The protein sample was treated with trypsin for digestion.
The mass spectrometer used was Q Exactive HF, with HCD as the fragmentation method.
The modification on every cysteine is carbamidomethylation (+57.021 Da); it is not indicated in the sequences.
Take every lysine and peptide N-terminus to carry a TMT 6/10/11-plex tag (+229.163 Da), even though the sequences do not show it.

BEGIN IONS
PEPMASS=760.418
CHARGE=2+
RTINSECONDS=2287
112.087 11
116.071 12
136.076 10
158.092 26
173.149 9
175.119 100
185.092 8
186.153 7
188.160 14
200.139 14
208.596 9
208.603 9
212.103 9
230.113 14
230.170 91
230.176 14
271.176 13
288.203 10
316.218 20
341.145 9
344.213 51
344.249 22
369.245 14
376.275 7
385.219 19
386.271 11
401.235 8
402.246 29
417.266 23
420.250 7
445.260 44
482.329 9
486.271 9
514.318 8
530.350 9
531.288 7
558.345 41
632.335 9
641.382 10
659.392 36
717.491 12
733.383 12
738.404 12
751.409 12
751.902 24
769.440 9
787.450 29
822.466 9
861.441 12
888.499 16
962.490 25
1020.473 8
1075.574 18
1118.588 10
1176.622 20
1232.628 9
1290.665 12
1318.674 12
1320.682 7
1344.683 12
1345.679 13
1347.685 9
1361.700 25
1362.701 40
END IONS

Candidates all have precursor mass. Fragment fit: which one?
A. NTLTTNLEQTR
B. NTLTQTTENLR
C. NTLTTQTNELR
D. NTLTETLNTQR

B, NTLTQTTENLR.

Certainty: 99%
Ions assigned:
y(1) 175.119
y(2) 288.203
y(3) 402.246
y(4) 531.288
y(5) 632.335
y(6) 733.383
y(7) 861.441
y(8) 962.490
y(9) 1075.574
y(10) 1176.622
b(1) 344.213
b(2) 445.260
b(3) 558.345
b(4) 659.392
b(5) 787.450
b(6) 888.499
b(8) 1118.588
b(9) 1232.628
y(1)-NH3 158.092
y(2)-NH3 271.176
y(3)-NH3 385.219
b(4)-H2O 641.382
b(5)-H2O 769.440
a(1) 316.218
a(2) 417.266
a(3) 530.350
parent-H2O²⁺ 751.409
parent-NH3²⁺ 751.902
int TQ-H2O 212.103
int TQ 230.113
immonium R-NH3 112.087
cleaved tag 230.170